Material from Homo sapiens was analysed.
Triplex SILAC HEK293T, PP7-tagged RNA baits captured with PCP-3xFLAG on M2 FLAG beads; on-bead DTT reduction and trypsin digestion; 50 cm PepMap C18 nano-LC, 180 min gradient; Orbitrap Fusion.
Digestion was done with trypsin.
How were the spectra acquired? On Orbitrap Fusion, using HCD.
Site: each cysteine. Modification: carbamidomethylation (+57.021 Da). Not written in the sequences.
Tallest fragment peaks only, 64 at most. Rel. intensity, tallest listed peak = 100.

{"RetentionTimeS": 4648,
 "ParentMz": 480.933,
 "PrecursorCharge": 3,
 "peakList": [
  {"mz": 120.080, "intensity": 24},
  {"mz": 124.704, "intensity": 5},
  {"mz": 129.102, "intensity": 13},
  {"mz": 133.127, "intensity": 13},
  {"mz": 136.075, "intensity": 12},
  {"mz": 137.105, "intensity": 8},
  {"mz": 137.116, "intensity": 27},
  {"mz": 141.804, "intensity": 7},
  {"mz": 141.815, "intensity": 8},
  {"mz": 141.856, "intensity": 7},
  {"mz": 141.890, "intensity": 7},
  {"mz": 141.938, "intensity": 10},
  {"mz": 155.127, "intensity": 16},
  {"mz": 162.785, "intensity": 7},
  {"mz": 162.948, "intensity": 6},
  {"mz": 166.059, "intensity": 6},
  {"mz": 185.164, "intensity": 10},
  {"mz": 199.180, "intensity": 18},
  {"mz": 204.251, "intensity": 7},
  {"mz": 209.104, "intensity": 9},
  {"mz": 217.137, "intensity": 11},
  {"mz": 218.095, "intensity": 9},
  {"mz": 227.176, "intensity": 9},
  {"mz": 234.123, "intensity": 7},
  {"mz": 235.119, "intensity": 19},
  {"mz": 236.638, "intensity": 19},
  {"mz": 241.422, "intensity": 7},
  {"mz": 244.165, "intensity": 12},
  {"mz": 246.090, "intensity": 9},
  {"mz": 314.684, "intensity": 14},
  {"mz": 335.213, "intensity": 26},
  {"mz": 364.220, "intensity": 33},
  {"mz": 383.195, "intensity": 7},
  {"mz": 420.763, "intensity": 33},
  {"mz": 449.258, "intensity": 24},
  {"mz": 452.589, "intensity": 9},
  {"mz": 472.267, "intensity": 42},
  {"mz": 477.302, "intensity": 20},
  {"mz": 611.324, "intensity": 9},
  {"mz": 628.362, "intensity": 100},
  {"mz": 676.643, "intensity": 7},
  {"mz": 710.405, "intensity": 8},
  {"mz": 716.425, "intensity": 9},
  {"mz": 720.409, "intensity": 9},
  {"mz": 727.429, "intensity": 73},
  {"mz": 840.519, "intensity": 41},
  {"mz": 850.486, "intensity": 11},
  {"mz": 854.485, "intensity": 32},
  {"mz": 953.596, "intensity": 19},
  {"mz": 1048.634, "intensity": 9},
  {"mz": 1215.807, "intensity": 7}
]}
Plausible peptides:
1. AGNNMLLVGVHGPR(+6.02) - strong
Modified residues: a heavy SILAC label on R14 | Formula: C55[13C]6H103N21O17S | Monoisotopic mass: 1439.7763 Da | Matched intensity: 55% | Backbone bonds with an ion: 6 of 13 | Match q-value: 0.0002 | Taxon: Homo sapiens | Measured neutral mass: 1439.777 Da | Order not shown by the fragments: A1-M5, G9-V10, G12-R14
Annotation: y3 = 335.213; y4 = 472.267; y4(2+) = 236.638; y6 = 628.362; y6(2+) = 314.684; y7 = 727.429; y7(2+) = 364.220; y8 = 840.519; y8(2+) = 420.763; y9 = 953.596; y9(2+) = 477.302; y7-NH3 = 710.405; int LL-CO = 199.180; int NM-CO = 218.095; int LL = 227.176; int NM = 246.090